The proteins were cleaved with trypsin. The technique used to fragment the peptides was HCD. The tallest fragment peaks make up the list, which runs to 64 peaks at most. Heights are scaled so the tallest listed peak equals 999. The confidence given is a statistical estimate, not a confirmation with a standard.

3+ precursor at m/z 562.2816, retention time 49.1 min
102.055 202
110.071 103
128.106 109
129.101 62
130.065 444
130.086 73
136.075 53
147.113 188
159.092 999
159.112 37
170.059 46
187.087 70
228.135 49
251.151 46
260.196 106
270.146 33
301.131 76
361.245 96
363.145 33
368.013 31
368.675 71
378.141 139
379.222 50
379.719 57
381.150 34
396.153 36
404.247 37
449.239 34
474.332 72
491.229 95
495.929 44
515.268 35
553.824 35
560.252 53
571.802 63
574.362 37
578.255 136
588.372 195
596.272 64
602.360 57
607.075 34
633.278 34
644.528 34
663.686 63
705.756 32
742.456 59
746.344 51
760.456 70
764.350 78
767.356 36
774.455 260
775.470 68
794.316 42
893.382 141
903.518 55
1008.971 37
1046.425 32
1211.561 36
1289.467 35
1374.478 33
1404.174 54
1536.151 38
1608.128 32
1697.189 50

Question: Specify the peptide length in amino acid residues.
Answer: Peptide length = 13 residues.

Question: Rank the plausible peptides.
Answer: (ac)-TDHLSWEWNLTIK
How sure: 0.99

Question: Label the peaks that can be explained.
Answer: 147.113 (y1); 260.196 (y2); 361.245 (y3); 474.332 (y4); 588.372 (y5); 774.455 (y6); 396.153 (b3); 596.272 (b5); 129.101 (y1-H2O); 130.086 (y1-NH3); 379.222 (y6-NH3^2); 378.141 (b3-H2O); 491.229 (b4-H2O); 578.255 (b5-H2O); 764.350 (b6-H2O); 893.382 (b7-H2O); 228.135 (internal NL); 251.151 (internal HL); 301.131 (internal WN); 102.055 (immonium E); 110.071 (immonium H); 159.092 (immonium W)

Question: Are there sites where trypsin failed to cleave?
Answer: No, none.

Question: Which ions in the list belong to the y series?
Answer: y1, y2, y3, y4, y5 and y6.

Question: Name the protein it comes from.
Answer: Rho GDP-dissociation inhibitor 1 (ARHGDIA, P52565), residues 187 to 199.

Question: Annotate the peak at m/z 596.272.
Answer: m/z 596.272, ion b5, the first 5 residues (TDHLS), charge 1+.